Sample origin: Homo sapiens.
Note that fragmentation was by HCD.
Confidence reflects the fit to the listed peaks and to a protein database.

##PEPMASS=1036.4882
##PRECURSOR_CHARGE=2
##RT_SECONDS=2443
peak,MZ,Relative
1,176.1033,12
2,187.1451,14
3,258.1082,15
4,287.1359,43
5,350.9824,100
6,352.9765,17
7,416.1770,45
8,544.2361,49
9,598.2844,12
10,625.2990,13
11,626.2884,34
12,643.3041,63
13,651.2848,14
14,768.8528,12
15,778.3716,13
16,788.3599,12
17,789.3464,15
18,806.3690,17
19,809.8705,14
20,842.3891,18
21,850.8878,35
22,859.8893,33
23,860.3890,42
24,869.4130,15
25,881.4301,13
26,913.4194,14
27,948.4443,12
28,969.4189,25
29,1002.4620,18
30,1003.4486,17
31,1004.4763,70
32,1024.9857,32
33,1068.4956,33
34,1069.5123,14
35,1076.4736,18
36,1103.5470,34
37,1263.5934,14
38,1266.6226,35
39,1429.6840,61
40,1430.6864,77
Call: TGQEQVYYVGHSQGTTIGF (prob. 90%)
PTMs: none
Formula: C92H134N24O31
Error: -1.4 ppm
Taxon: Homo sapiens
Precursor neutral mass: 2070.962 Da
Assigned peaks: int. QE (258.11) | b3 (287.14) | b4 (416.18) | b5 (544.24) | b6-18 (625.30) | b6-17 (626.29) | b6 (643.30) | a7 (778.37) | b7-18 (788.36) | b7-17 (789.35) | b7 (806.37) | b15-17^2 (809.87) | b16-18^2 (859.89) | b16-17^2 (860.39) | y17-18^2 (948.44) | b8 (969.42) | y10 (1004.48) | b9 (1068.50) | y11 (1103.55) | y12 (1266.62) | y13 (1429.68) | y13 M+1 (1430.69)